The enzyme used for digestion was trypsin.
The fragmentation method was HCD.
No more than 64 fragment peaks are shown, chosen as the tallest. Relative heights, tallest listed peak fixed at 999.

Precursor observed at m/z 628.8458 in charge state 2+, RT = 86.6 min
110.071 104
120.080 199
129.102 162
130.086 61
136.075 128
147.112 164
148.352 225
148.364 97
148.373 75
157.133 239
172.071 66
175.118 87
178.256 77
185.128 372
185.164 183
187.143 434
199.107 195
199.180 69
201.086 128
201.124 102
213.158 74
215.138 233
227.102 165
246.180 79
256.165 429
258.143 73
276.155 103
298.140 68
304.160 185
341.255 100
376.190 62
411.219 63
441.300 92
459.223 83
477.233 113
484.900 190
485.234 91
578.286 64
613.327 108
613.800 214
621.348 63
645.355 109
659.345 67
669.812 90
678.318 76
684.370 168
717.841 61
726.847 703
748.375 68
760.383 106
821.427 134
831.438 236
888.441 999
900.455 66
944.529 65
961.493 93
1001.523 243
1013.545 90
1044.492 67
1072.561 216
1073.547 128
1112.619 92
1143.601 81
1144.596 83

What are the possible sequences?
#1 IAAIGADLIDER, probability 99%

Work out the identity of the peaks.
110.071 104 unassigned
120.080 199 unassigned
129.102 162 unassigned
130.086 61 unassigned
136.075 128 unassigned
147.112 164 unassigned
148.352 225 unassigned
148.364 97 unassigned
148.373 75 unassigned
157.133 239 a2
172.071 66 unassigned
175.118 87 y1
178.256 77 unassigned
185.128 372 b2
185.164 183 unassigned
187.143 434 unassigned
199.107 195 unassigned
199.180 69 unassigned
201.086 128 unassigned
201.124 102 unassigned
213.158 74 unassigned
215.138 233 unassigned
227.102 165 unassigned
246.180 79 unassigned
256.165 429 b3
258.143 73 unassigned
276.155 103 unassigned
298.140 68 unassigned
304.160 185 y2
341.255 100 unassigned
376.190 62 unassigned
411.219 63 unassigned
441.300 92 unassigned
459.223 83 unassigned
477.233 113 unassigned
484.900 190 unassigned
485.234 91 unassigned
578.286 64 unassigned
613.327 108 unassigned
613.800 214 unassigned
621.348 63 unassigned
645.355 109 y5
659.345 67 unassigned
669.812 90 unassigned
678.318 76 unassigned
684.370 168 unassigned
717.841 61 unassigned
726.847 703 unassigned
748.375 68 unassigned
760.383 106 y6
821.427 134 unassigned
831.438 236 unassigned
888.441 999 y8
900.455 66 unassigned
944.529 65 unassigned
961.493 93 unassigned
1001.523 243 y9
1013.545 90 unassigned
1044.492 67 unassigned
1072.561 216 y10
1073.547 128 unassigned
1112.619 92 unassigned
1143.601 81 y11
1144.596 83 y11+i

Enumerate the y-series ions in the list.
y1, y2, y5, y6, y8, y9, y10 and y11.

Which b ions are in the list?
b2 and b3.